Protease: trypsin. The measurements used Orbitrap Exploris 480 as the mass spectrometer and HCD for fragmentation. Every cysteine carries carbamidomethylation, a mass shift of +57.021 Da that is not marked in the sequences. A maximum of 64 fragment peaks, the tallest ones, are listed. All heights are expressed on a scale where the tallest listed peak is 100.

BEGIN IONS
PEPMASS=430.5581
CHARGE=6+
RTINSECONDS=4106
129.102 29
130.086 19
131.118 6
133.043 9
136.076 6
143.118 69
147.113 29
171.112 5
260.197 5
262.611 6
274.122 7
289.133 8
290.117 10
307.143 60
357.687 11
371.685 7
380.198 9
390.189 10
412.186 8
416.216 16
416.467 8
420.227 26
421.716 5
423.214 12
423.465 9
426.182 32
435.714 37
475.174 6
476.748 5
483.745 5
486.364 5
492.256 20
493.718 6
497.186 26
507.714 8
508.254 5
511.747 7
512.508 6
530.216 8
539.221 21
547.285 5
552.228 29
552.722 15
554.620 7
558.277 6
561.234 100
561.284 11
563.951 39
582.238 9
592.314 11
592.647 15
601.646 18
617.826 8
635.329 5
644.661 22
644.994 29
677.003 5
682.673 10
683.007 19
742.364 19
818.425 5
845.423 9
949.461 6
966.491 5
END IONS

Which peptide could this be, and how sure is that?
ADRVYHQLMGHRPQLENLLCK, 99%

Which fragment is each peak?
147.113	y1
307.143	y2
420.227	y3
742.364	b6
371.685	b6++
435.714	b7++
492.256	b8++
845.423	b14++
563.951	b14+++
601.646	b15+++
966.491	b16++
644.661	b16+++
682.673	b17+++
129.102	y1-H2O
130.086	y1-NH3
289.133	y2-H2O
290.117	y2-NH3
483.745	b8-NH3++
133.043	imm(C(cam))
136.076	imm(Y)
644.994	b16+++ iso1
683.007	b17+++ iso1